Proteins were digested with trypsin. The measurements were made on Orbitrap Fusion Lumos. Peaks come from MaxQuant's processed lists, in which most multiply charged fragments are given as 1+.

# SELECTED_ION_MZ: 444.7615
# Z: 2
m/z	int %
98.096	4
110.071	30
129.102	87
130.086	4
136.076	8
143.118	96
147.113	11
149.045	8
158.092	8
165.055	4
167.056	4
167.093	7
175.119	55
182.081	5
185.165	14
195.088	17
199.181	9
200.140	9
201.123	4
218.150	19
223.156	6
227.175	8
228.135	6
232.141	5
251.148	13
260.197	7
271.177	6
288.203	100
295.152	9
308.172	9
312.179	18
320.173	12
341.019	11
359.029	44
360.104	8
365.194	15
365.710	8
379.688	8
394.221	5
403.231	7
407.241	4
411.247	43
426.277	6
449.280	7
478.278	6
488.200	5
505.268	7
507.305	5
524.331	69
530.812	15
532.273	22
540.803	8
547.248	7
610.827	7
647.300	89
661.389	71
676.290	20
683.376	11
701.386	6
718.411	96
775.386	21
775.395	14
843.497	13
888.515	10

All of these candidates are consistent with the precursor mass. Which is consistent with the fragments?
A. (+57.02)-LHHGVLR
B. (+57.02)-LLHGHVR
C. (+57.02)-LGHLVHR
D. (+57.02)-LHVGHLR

Final answer: C, (+57.02)-LGHLVHR. b and y ions that find a matching peak: 4 for A, 5 for B, 9 for C and 5 for D.

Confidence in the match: 90%
Assigned peaks: 175.119 [y1], 312.179 [y2], 411.247 [y3], 524.331 [y4], 661.389 [y5], 718.411 [y6], 228.135 [b2], 365.194 [b3], 478.278 [b4], 158.092 [y1-NH3], 295.152 [y2-NH3], 394.221 [y3-NH3], 507.305 [y4-NH3], 701.386 [y6-NH3], 143.118 [a1], 200.140 [a2], 888.515 [prec], 167.093 [internal GH-CO], 195.088 [internal GH], 308.172 [internal GHL], 407.241 [internal GHLV], 110.071 [H immonium]